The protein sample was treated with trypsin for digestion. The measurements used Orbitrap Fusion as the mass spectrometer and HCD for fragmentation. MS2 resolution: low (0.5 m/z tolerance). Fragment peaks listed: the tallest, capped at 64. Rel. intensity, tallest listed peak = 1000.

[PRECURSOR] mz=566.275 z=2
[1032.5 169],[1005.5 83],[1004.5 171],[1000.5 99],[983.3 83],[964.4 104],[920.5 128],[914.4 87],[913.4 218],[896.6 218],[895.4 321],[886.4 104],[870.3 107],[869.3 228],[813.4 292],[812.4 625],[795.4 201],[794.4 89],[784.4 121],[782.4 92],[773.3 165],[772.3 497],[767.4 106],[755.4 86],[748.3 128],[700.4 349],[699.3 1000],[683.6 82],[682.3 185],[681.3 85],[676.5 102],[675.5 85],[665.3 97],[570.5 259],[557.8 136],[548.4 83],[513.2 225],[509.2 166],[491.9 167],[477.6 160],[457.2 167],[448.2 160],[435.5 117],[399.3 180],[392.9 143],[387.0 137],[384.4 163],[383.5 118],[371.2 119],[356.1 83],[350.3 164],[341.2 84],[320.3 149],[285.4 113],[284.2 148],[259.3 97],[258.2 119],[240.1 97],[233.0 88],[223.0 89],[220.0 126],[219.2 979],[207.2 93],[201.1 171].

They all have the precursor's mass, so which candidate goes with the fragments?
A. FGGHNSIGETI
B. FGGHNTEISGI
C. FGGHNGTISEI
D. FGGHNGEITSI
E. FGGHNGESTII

Chosen: D (FGGHNGEITSI).

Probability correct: 0.99
Annotated peaks:
219.2 → y2 +SI
320.3 → y3 +T
399.3 → b4
513.2 → b5 +N
699.3 → b7 +GE
812.4 → b8 +I
913.4 → b9 +T
1000.5 → b10 +S
681.3 → b7-18
682.3 → b7-17
794.4 → b8-18
795.4 → b8-17
895.4 → b9-18
371.2 → a4
700.4 → b7 13C
813.4 → b8 13C
896.6 → b9-18 13C
914.4 → b9 13C